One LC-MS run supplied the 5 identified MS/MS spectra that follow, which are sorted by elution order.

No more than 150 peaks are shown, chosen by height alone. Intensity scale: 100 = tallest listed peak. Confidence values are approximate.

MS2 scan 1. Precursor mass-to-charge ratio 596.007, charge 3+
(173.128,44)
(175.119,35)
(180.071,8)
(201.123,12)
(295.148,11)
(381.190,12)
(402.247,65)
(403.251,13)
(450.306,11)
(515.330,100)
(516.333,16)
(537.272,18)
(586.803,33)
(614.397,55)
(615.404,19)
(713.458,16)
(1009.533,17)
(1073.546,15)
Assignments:
175.119: y1
402.247: y4
515.330: y5
614.397: y6
713.458: y7
1073.546: b9
537.272: b9++
586.803: b10++
403.251: y4 13C
516.333: y5 13C
615.404: y6 13C
Sequence: KM[+15.9949]NRLEVGEVVIGAVR - strong, 90%
Chemical formula: C76H136N24O23S | Neutral mass: 1784.999 Da

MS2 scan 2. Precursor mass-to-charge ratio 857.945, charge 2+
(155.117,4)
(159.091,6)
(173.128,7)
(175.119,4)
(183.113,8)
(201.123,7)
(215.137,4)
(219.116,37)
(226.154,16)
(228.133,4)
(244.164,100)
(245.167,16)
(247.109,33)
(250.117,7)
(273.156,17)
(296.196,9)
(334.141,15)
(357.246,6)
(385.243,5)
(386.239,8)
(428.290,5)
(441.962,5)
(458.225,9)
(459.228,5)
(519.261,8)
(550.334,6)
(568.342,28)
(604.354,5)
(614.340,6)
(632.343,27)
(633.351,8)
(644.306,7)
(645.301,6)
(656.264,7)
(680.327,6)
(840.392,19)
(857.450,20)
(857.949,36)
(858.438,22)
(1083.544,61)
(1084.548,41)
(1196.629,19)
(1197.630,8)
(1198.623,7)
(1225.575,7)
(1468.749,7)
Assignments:
244.164: y2
357.246: y3
428.290: y4
614.340: y6
1083.544: y10
1196.629: y11
1468.749: y14
247.109: b2
334.141: b3
519.261: b5
632.343: b6
458.225: b9++
644.306: b12++
226.154: y2-H2O
183.113: b2-CH4SO
568.342: b6-CH4SO
219.116: a2
273.156: int(SGK)
386.239: int(SGKL)
656.264: int(PEGWAD)
159.091: immonium W
245.167: y2 13C
633.351: b6 13C
1084.548: y10 13C
1197.630: y11 13C
1198.623: y11 13C2
Sequence: M[+15.9949]VSGKLPEGWADALPK - very strong, 99%
Chemical formula: C77H123N19O23S | Neutral mass: 1713.875 Da

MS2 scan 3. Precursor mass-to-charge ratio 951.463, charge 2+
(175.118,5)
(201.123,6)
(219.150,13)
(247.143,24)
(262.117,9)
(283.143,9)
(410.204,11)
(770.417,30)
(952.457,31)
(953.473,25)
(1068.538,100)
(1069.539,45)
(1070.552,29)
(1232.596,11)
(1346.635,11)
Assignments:
175.118: y1
770.417: y8
1068.538: y11
247.143: b2
410.204: b3
953.473: y10-H2O
219.150: a2
262.117: int(FN)
1069.539: y11 13C
Sequence: VFYFNYPSNPTGATAPR - strong, 90%
Chemical formula: C89H124N22O25 | Neutral mass: 1900.911 Da

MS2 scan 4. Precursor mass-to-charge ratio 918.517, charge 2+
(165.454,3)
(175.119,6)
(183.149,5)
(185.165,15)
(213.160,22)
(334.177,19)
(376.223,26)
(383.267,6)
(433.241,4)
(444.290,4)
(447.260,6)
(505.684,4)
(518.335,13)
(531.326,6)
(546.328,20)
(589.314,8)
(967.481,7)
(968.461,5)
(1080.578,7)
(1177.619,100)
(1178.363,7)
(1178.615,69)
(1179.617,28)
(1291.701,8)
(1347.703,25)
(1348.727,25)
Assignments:
175.119: y1
531.326: y4
967.481: y8
1080.578: y9
1177.619: y10
589.314: y10++
213.160: b2
376.223: b3
546.328: b5
185.165: a2
518.335: a5
334.177: int(YLG)
433.241: int(VYLG)
447.260: int(YLGL)
1178.615: y10 13C
1179.617: y10 13C2
Sequence: IVYLGLPLFSSDEVKR - very strong, 99%
Chemical formula: C86H138N20O24 | Neutral mass: 1835.019 Da

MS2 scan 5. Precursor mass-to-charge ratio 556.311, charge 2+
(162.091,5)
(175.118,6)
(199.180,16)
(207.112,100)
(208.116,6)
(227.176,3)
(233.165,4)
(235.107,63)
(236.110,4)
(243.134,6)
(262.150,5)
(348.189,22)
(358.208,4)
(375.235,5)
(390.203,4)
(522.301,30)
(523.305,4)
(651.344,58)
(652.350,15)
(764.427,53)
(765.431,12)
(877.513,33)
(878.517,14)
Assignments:
175.118: y1
262.150: y2
375.235: y3
522.301: y4
651.344: y5
764.427: y6
877.513: y7
235.107: b2
348.189: b3
358.208: y3-NH3
207.112: a2
199.180: int(LI-CO)
227.176: int(LI)
243.134: int(IE)
390.203: int(IEF)
208.116: a2 13C
236.110: b2 13C
523.305: y4 13C
652.350: y5 13C
765.431: y6 13C
878.517: y7 13C
Sequence: SFLIEFLSR - very strong, 99%
Chemical formula: C53H82N12O14 | Neutral mass: 1110.607 Da

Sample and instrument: Recorded for this sample: organism: Trichodesmium; material: colonies of mixed morphology; setting: open ocean surface, subtropical Atlantic; extract: SDS protein extract, tryptic digest. The digesting enzyme was trypsin. The instrument was Q Exactive HF.